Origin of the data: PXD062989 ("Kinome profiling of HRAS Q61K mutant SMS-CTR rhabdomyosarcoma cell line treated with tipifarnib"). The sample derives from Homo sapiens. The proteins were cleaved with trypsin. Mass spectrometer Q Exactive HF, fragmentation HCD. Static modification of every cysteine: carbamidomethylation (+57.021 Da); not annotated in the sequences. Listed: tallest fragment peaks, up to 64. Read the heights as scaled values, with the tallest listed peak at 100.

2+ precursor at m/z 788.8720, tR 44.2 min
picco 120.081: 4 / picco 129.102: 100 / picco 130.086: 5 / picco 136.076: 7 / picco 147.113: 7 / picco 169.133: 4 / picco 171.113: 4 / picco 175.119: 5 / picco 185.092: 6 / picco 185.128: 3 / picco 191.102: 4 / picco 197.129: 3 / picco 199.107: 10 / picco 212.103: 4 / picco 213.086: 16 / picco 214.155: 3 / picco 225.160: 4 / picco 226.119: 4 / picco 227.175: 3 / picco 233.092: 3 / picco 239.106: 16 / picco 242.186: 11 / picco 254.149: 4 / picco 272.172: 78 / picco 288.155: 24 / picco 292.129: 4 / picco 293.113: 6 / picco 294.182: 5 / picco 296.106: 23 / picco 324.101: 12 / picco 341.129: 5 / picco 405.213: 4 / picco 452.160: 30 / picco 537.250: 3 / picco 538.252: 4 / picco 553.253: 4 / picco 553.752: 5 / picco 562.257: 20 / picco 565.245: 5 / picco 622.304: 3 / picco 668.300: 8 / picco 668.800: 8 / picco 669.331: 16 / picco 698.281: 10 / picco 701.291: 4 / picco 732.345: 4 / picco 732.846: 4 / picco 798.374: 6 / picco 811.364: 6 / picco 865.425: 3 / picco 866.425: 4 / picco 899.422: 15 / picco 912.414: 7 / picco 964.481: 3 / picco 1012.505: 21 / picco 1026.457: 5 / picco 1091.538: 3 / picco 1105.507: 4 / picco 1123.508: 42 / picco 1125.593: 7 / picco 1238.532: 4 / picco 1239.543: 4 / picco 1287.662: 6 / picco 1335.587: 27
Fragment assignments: 175.12 -> y1 +R, 272.17 -> y2 +P, 669.33 -> y6, 798.37 -> y7 +E, 899.42 -> y8 +T, 1012.51 -> y9 +L, 1125.59 -> y10 +I, 324.10 -> b2 +CY, 452.16 -> b3 +Q, 565.25 -> b4 +I, 296.11 -> a2, 537.25 -> a4, 405.21 -> YQI internal, 136.08 -> imm Y
First choice: CYQILTEPNADPR
Confidence in the match: near certain
Elemental formula: C67H105N19O23S
Calculated monoisotopic mass: 1575.7351 Da
Backbone bonds with an ion: 8 of 12
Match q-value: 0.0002
Protein match: Importin-7 (IPO7, O95373)
Specificity: one end was not made by the enzyme